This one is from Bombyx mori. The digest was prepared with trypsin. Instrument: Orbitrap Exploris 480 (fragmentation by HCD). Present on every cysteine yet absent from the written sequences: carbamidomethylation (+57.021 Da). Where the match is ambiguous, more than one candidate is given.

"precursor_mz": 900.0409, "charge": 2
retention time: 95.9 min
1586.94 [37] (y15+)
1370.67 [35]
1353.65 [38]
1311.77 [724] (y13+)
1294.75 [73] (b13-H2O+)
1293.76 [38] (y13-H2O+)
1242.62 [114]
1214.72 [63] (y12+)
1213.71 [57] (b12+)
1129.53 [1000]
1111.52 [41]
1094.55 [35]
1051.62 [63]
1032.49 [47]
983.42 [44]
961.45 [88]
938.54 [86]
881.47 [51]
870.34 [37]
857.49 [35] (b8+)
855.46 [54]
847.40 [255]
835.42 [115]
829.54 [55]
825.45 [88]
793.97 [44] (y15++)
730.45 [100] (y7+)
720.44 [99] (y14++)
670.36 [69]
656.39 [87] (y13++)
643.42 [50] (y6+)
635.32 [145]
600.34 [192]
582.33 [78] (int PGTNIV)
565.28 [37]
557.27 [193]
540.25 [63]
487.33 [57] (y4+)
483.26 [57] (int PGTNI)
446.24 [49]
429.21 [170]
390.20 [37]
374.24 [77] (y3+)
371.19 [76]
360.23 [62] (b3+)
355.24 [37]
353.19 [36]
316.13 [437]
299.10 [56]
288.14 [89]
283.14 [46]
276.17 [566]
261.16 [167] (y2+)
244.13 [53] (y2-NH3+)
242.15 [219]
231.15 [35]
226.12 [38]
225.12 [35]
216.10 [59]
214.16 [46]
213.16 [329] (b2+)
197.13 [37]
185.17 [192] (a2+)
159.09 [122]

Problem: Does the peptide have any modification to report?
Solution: No modifications to list.

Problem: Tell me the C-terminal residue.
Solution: Residue: lysine (K).

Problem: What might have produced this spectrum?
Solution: IVFKPGTNIVSGVLLNK
Confidence: almost certain, 99%
Probably co-isolated: WEIQIPANPDGSCALK [z=2] - b2+ 316.13, b3+ 429.21, b4+ 557.27, y6+ 635.32, b5+ 670.36, y8+ 847.40, y9+ 961.45, y10+ 1032.49, y11+ 1129.53, y12+ 1242.62, y13+ 1370.67